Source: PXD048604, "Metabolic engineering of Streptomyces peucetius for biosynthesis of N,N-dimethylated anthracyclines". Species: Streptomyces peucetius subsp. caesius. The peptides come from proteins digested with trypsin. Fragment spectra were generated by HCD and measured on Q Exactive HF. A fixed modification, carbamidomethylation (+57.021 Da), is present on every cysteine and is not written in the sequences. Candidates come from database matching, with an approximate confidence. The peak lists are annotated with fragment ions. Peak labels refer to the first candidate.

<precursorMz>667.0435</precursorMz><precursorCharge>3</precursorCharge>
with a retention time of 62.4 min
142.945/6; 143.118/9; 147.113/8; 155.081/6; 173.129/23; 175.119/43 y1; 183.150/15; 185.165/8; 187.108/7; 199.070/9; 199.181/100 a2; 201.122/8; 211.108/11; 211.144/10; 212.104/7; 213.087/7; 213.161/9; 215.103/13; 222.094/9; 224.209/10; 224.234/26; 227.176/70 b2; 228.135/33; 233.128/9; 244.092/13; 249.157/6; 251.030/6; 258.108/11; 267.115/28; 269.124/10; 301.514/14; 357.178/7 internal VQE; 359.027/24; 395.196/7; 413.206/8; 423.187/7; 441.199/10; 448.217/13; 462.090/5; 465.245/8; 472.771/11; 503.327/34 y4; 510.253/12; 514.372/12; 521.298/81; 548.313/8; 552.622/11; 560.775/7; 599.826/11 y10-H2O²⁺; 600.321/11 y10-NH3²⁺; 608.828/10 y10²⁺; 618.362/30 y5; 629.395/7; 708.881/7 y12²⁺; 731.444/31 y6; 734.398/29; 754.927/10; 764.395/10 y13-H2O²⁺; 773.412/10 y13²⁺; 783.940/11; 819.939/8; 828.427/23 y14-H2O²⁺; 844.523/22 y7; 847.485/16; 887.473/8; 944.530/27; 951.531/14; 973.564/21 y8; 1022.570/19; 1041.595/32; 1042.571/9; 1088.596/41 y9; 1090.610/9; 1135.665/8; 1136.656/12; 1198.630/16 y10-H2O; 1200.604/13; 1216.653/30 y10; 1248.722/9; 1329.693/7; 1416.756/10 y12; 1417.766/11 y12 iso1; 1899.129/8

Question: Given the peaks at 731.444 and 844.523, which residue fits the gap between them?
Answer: Delta = 113.079; match: leucine or isoleucine (L/I) (residue mass 113.084).

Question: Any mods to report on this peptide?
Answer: None to report.

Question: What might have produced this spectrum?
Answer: LLVQESIQDELLDSLKR [0.99]

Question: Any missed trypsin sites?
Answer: 1 (after K16).

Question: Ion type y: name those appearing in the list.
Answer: y1, y4, y5, y6, y7, y8, y9, y10, y12 and y13.

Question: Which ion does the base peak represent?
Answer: m/z 199.181 is assigned as a2, that is, the first 2 residues (LL), charge 1+, minus CO.

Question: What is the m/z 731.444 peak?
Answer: The identity of the m/z 731.444 peak is y6: the last 6 residues (LDSLKR), charge 1+.